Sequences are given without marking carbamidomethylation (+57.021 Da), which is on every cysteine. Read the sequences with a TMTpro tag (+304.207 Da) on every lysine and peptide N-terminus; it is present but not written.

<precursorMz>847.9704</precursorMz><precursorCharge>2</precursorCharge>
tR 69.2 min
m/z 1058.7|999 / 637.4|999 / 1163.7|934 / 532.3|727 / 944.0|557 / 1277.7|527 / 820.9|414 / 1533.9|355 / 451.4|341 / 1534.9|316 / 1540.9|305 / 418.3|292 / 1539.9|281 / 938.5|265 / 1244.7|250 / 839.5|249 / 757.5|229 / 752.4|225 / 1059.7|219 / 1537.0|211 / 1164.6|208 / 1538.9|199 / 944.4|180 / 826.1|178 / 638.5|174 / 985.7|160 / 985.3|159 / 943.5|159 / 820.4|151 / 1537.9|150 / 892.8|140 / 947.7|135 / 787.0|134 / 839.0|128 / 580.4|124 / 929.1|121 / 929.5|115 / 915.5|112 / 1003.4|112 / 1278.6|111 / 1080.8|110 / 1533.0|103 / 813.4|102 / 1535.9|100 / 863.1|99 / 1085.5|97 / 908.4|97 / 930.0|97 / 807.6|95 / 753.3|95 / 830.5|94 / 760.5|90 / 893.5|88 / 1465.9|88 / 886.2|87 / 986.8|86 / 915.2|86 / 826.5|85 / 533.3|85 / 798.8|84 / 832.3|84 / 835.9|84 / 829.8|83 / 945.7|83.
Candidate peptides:
1. LNPQWDGEK (0.99)
Elemental formula: C64[13C]14H121N15[15N]4O22 | Calculated monoisotopic mass: 1693.9285 Da | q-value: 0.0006 | Measured neutral mass: 1693.926 Da | Order taken from the database: P3-Q4
Ions assigned: 418.3 = b1, 451.4 = y1, 532.3 = b2, 533.3 = b2 isotope, 580.4 = y2, 637.4 = y3, 638.5 = y3 isotope, 752.4 = y4, 753.3 = y4 isotope, 757.5 = b4, 839.0 = prec-H2O(2+), 915.5 = a5, 938.5 = y5, 943.5 = b5, 1058.7 = b6, 1059.7 = b6 isotope, 1163.7 = y7, 1164.6 = y7 isotope, 1244.7 = b8, 1277.7 = y8, 1278.6 = y8 isotope

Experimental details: Biological source: Macaca mulatta. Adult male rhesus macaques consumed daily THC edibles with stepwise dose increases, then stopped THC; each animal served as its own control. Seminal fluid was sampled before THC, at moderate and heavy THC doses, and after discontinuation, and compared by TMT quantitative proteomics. Conditions of this sample: run type: fraction series; material: seminal fluid; mixed conditions: pre-THC, moderate THC, heavy THC and post-discontinuation samples plus pooled reference. Peptides were generated by digestion with trypsin. What were the spectra measured on? Orbitrap Fusion. MS2 resolution: low (0.5 m/z tolerance).